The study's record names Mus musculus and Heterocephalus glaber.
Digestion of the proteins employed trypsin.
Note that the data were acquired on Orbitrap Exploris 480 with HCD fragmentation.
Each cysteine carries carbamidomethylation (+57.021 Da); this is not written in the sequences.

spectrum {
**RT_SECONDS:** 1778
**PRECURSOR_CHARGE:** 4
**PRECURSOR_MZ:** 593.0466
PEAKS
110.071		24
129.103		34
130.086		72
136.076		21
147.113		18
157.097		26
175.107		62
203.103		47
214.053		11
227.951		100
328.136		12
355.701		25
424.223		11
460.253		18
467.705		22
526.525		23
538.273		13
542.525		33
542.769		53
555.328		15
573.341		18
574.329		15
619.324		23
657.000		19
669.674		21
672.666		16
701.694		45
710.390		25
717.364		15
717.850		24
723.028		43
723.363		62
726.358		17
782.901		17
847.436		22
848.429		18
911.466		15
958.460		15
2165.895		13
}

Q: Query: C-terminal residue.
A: Lysine (K)

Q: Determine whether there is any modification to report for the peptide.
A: Reportable modification: yes; oxidation on M5 and oxidation on M11.

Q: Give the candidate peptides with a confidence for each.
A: TTPTM[+15.9949]KELQTM[+15.9949]VEHHLGQQK
Assignment confidence: confident

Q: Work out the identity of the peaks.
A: imm(H) at 110.071, y1-18 at 129.103, y1-17 at 130.086, y1 at 147.113, a2 at 175.107, b2 at 203.103, y6^2+ at 355.701, y4 at 460.253, y18^4+ at 542.525, y5 at 573.341, y16^3+ at 657.000, y6 at 710.390, y12-18^2+ at 717.364, y12-17^2+ at 717.850, y18^3+ at 723.028, y18^3+ M+1 at 723.363, y12^2+ at 726.358, y13^2+ at 782.901, y14^2+ at 847.436, y15^2+ at 911.466